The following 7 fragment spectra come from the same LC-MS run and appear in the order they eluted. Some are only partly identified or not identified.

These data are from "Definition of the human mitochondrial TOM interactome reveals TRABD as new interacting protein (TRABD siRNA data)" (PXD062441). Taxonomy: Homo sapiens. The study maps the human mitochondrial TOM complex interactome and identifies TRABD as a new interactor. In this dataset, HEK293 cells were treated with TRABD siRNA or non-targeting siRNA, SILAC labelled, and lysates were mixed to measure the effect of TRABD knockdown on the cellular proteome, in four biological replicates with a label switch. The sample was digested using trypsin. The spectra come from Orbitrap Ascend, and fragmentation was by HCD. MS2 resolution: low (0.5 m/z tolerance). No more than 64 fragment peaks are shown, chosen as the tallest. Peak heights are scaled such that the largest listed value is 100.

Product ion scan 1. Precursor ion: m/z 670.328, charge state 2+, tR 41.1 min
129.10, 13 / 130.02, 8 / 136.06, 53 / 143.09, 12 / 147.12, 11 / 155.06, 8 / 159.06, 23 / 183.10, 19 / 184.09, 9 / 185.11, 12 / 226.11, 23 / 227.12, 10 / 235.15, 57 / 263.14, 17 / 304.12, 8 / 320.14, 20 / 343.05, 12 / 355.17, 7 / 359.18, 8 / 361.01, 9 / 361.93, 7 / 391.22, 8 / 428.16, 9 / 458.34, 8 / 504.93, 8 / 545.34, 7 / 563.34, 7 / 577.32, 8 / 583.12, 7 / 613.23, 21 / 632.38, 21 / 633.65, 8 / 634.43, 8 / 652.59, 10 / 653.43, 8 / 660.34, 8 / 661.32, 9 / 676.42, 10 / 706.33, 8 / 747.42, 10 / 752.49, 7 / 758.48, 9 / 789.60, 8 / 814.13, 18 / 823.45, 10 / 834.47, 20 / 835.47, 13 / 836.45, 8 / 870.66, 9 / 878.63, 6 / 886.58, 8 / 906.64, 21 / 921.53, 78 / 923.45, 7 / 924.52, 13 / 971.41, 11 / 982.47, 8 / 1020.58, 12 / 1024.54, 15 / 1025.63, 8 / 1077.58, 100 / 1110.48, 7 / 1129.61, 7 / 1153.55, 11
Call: YVGVSSDSVGGFR[Label:13C(6)15N(4)]
Match confidence: confident
Identified fragments:
- y11, 1077.58
- y9, 921.53
- a2, 235.15
- y6, 632.38
- y8, 834.47
- b3, 320.14
- b2, 263.14
- y8+i, 835.47
- y1, 185.11
- y10, 1020.58
- y7, 747.42
- precursor-H2O^2, 661.32
- a4, 391.22
- a10, 923.45
- y5, 545.34

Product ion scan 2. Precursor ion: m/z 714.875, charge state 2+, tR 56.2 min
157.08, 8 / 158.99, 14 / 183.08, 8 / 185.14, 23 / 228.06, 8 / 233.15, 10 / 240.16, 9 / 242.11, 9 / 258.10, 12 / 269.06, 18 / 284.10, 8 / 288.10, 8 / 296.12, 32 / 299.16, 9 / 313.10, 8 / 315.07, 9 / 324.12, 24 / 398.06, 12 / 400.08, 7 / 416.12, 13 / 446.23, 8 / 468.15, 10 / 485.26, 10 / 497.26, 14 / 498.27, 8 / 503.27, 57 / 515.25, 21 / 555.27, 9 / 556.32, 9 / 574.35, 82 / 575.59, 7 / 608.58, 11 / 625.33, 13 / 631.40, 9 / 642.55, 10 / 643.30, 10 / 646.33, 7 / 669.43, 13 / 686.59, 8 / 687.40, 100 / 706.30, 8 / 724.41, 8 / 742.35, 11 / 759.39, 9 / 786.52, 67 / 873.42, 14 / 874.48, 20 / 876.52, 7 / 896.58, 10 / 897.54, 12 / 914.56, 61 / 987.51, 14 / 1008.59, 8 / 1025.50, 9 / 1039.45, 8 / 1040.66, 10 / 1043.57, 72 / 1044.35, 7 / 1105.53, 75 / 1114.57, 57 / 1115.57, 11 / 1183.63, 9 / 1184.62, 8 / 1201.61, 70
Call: GAVSAEQVIAGFNR[Label:13C(6)15N(4)]
Match confidence: confident
Identified fragments:
- y6, 687.40
- y5, 574.35
- y9, 1043.57
- y11, 1201.61
- y7, 786.52
- y8, 914.56
- y10, 1114.57
- y4, 503.27
- y1, 185.14
- b6, 515.25
- b6-H2O, 497.26
- y6-H2O, 669.43
- b7-H2O, 625.33
- y8-NH3, 897.54
- y10+i, 1115.57
- b8, 742.35
- y4-H2O, 485.26
- b7, 643.30
- b4, 315.07
- y11-H2O, 1183.63
- y2, 299.16
- y13^2, 686.59
- b3, 228.06
- y3, 446.23
- b8-H2O, 724.41

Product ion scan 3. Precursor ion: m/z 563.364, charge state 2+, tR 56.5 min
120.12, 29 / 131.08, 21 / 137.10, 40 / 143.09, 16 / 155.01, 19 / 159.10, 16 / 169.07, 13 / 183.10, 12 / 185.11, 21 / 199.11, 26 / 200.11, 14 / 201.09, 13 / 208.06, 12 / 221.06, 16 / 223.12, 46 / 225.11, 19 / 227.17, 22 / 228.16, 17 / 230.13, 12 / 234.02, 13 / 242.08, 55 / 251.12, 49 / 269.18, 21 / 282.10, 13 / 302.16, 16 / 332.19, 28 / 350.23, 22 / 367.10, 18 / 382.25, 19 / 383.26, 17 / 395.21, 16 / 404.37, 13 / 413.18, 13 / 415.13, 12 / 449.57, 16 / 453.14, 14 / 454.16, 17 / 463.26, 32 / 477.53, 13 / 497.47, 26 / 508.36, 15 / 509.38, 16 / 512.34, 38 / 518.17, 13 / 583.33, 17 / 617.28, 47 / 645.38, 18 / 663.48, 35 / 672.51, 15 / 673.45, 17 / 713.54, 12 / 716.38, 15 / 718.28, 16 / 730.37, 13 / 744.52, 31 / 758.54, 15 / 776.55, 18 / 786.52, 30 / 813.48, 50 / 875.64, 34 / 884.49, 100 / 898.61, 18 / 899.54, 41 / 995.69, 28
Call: HLVLPIALNK[Label:13C(6)15N(2)]
Match confidence: confident
Identified fragments:
- b2, 251.12
- a2, 223.12
- y1-H2O, 137.10
- y6, 663.48
- y8, 875.64
- b4, 463.26
- b7, 744.52
- b3-H2O, 332.19
- b3, 350.23
- y2, 269.18
- y3, 382.25
- y1, 155.01
- y7, 776.55
- b6, 673.45

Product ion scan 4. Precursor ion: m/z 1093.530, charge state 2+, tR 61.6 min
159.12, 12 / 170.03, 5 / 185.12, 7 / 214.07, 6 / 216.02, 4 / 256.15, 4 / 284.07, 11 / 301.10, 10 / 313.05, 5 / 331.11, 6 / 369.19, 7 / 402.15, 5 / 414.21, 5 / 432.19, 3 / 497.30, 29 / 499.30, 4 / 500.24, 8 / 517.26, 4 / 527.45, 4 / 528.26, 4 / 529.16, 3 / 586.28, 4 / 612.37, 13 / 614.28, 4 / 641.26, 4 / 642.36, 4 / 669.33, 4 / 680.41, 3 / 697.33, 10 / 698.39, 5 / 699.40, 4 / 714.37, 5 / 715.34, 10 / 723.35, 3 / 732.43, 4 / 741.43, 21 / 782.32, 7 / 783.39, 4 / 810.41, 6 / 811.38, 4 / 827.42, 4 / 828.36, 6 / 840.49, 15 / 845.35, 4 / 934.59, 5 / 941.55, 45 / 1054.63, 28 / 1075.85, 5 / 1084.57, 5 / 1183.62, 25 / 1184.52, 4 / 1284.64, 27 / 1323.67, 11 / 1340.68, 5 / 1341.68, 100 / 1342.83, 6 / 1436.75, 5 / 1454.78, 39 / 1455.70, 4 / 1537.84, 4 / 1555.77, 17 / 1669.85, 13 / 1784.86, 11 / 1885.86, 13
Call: WNTDNTLGTEITVEDQLAR[Label:13C(6)15N(4)]
Match confidence: confident
Identified fragments:
- y12, 1341.68
- y8, 941.55
- y13, 1454.78
- y4, 497.30
- y9, 1054.63
- y11, 1284.64
- y10, 1183.62
- y6, 741.43
- y14, 1555.77
- y7, 840.49
- y5, 612.37
- y15, 1669.85
- y17, 1885.86
- b2-NH3, 284.07
- y16, 1784.86
- y12-H2O, 1323.67
- b2, 301.10
- b6-NH3, 715.34
- b4-NH3, 500.24
- y1, 185.12
- y3, 369.19
- b7-NH3, 828.36
- y12+i, 1342.83
- precursor-H2O^2, 1084.57
- b3, 402.15
- b6-H2O, 714.37
- y13-H2O, 1436.75
- y17-H2O^2, 934.59
- y13+i, 1455.70
- b4-H2O, 499.30
- y2, 256.15
- y14-H2O, 1537.84
- b4, 517.26
- b6, 732.43
- b7-H2O, 827.42
- b5-NH3, 614.28
- y10+i, 1184.52
- b7, 845.35
- y6-H2O, 723.35

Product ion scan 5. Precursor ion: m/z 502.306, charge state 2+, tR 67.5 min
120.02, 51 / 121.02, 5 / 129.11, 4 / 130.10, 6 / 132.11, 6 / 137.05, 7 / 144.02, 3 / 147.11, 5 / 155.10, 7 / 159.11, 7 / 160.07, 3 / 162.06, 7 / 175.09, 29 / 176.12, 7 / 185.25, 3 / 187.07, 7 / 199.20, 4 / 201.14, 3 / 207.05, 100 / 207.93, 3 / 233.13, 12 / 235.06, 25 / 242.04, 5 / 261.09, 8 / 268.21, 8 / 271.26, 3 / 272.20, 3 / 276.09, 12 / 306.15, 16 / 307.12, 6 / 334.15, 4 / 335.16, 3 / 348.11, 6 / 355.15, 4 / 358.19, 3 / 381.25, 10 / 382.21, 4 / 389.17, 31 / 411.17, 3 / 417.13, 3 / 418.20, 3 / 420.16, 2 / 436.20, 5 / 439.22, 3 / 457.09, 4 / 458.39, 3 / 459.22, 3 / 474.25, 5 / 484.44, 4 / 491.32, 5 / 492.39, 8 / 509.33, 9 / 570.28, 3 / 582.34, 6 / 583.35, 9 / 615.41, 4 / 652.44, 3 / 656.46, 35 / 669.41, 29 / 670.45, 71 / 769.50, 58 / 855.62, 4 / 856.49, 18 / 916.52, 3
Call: SFLFQLLK[Label:13C(6)15N(2)]
Match confidence: confident
Identified fragments:
- a2, 207.05
- y6, 769.50
- imm F, 120.02
- y5, 656.46
- b2, 235.06
- y3, 381.25
- y4, 509.33
- y2, 268.21
- y4-NH3, 492.39
- y1, 155.10
- y1-H2O, 137.05
- b3, 348.11
- y4-H2O, 491.32
- y7, 916.52

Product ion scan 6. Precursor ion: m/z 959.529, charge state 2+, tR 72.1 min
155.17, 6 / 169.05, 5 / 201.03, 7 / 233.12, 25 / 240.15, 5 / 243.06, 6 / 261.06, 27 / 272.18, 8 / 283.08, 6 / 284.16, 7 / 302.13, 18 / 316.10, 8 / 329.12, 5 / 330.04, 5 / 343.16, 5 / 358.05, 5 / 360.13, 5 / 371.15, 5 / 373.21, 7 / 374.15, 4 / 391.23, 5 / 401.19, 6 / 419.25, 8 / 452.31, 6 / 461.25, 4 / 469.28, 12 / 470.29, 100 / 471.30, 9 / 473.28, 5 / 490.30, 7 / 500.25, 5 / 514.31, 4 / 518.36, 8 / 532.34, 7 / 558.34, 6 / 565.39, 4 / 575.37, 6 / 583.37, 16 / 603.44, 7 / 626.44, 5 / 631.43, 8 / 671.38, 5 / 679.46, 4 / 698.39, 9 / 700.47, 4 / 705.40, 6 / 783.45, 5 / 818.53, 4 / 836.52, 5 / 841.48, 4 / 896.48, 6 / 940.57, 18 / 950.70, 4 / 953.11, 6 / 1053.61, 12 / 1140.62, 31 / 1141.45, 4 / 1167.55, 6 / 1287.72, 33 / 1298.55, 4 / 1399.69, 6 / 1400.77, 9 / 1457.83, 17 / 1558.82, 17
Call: LFVTGLFSLNQDIPAFK[Label:13C(6)15N(2)]
Match confidence: confident
Identified fragments:
- y4, 470.29
- y11, 1287.72
- y10, 1140.62
- b2, 261.06
- a2, 233.12
- y2, 302.13
- y8, 940.57
- y13, 1457.83
- y14, 1558.82
- y5, 583.37
- y9, 1053.61
- y12, 1400.77
- y4+i, 471.30
- y6, 698.39
- b6, 631.43
- b5, 518.36
- a5, 490.30
- a6, 603.44
- y2-H2O, 284.16
- y3, 373.21
- y1, 155.17
- b2-H2O, 243.06
- y4-H2O, 452.31
- b3, 360.13
- b5-H2O, 500.25
- y10+i, 1141.45
- y5-H2O, 565.39
- b4, 461.25

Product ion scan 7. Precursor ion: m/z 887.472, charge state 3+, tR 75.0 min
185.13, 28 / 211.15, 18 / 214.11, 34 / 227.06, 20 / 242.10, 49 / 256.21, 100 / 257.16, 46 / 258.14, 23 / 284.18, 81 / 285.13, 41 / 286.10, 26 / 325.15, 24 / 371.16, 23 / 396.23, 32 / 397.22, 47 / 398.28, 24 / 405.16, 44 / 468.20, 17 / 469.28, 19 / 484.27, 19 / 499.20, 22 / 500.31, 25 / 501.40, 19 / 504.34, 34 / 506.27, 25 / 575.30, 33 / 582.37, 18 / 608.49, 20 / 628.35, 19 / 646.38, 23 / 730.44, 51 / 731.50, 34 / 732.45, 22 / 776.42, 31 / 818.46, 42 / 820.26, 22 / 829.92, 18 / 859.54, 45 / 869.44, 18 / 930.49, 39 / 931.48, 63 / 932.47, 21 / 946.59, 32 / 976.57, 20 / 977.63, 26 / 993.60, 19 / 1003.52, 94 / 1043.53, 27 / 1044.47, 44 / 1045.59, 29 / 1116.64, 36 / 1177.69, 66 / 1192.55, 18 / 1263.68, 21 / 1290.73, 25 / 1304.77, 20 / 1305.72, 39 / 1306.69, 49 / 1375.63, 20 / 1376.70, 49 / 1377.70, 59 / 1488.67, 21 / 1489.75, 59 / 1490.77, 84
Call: [Carbamidomethyl]-LAYVAAGDLAPINAFIGGLAAQEVMK
Match confidence: leaning
Identified fragments:
- y10, 1003.52
- b9, 931.48
- b2, 242.10
- b3, 405.16
- b8, 818.46
- y11, 1116.64
- b4, 504.34
- a2, 214.11
- b5, 575.30
- y9, 946.59
- y7, 776.42
- y21^2, 1043.53
- y4, 506.27
- b6, 646.38
- b9+i, 932.47
- y12, 1263.68
- b6-H2O, 628.35
- b24^2, 1192.55
- y16^2 or b16^2, 829.92